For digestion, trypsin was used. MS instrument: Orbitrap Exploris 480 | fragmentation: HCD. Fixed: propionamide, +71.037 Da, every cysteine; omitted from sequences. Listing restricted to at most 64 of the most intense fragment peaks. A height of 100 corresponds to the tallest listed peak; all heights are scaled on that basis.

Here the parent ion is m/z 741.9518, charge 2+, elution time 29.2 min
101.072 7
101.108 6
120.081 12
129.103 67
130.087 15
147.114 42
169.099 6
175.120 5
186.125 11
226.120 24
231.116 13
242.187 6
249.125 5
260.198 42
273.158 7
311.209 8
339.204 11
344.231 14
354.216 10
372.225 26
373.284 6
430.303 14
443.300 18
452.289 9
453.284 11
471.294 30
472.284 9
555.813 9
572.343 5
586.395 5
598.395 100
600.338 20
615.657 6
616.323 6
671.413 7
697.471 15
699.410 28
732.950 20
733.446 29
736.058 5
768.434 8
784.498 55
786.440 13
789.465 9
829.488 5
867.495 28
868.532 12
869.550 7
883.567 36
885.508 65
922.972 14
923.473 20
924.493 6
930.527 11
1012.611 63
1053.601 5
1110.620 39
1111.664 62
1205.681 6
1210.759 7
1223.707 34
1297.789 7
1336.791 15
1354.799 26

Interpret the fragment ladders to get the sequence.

The neutral mass calculated from the precursor m/z 741.9518 and charge 2+ is 1481.889 Da.

y series, read from the C-terminus, beginning at water plus a proton (19.018):
y1 147.114: +128.096 = K
y2 260.198: +113.084 = L/I
y3 373.284: +113.086 = L/I
y4 430.303: +57.019 = G
y6 598.395: +168.092 = a gap consistent with A + P
y7 697.471: +99.076 = V
y8 784.498: +87.027 = S
y9 883.567: +99.069 = V
y10 1012.611: +129.044 = E
y12 1210.759: +198.148 = maybe V + V
y13 1297.789: +87.030 = S
y14 1354.799: +57.010 = G
Step from the last y ion to MH+: 128.10 = K

Take a proton (1.007) as the start and read the b series from the N-terminus:
b2 186.125: +185.118 = a gap consistent with G + K
b3 273.158: +87.033 = S
b4 372.225: +99.067 = V
b5 471.294: +99.069 = V
b6 600.338: +129.044 = E
b7 699.410: +99.072 = V
b8 786.440: +87.030 = S
b9 885.508: +99.068 = V
b11 1053.601: +168.093 = a gap consistent with A + P
b12 1110.620: +57.019 = G
b13 1223.707: +113.087 = L/I
b14 1336.791: +113.084 = L/I
From the last b ion to the whole peptide (MH+ - H2O): 128.09 = K

These singly charged ions give only part of the sequence: KGSVVEVSV<168.093>GLLK. Each L may be isoleucine.

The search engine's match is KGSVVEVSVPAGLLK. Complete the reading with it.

168.093 Da is PA, whose residues add up to 168.090.
The whole peptide comes to 1481.882 Da, against 1481.889 measured.

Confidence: 99%
Peaks accounted for:
147.114,y1
260.198,y2
373.284,y3
430.303,y4
598.395,y6
697.471,y7
784.498,y8
883.567,y9
1012.611,y10
1210.759,y12
1297.789,y13
1354.799,y14
186.125,b2
273.158,b3
372.225,b4
471.294,b5
600.338,b6
699.410,b7
786.440,b8
885.508,b9
1053.601,b11
1110.620,b12
555.813,b12++
1223.707,b13
1336.791,b14
129.103,y1-H2O
130.087,y1-NH3
242.187,y2-H2O
169.099,b2-NH3
354.216,b4-H2O
453.284,b5-H2O
768.434,b8-H2O
867.495,b9-H2O
101.108,a1
344.231,a4
443.300,a5
572.343,a6
671.413,a7
732.950,precursor-H2O++
733.446,precursor-NH3++
226.120,int(PAG)
339.204,int(PAGL)
452.289,int(PAGLL)